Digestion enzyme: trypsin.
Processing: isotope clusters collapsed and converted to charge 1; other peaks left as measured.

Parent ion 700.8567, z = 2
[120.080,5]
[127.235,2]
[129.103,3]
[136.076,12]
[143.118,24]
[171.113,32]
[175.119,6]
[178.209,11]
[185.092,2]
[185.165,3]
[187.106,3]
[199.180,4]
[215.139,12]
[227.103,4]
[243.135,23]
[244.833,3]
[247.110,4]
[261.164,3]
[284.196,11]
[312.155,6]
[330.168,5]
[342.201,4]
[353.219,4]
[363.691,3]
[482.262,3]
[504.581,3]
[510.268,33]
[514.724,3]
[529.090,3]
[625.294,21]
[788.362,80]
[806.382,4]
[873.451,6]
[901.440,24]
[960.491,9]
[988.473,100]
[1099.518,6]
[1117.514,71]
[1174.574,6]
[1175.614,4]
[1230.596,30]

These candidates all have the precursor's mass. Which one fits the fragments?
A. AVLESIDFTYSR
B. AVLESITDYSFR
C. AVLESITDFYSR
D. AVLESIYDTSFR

AVLESIYDTSFR, candidate D. How many b and y ions does each candidate match? 8 for A, 8 for B, 8 for C and 10 for D.

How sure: 99%
Peak assignments: {"120.080": "imm. F", "136.076": "imm. Y", "143.118": "a2", "171.113": "b2", "175.119": "y1", "215.139": "int. LE-CO", "243.135": "int. LE", "284.196": "b3", "312.155": "int. LES-H2O", "330.168": "int. LES", "342.201": "int. VLE", "482.262": "b5-H2O", "510.268": "y4", "625.294": "y5", "788.362": "y6", "901.440": "y7", "988.473": "y8", "1117.514": "y9", "1230.596": "y10"}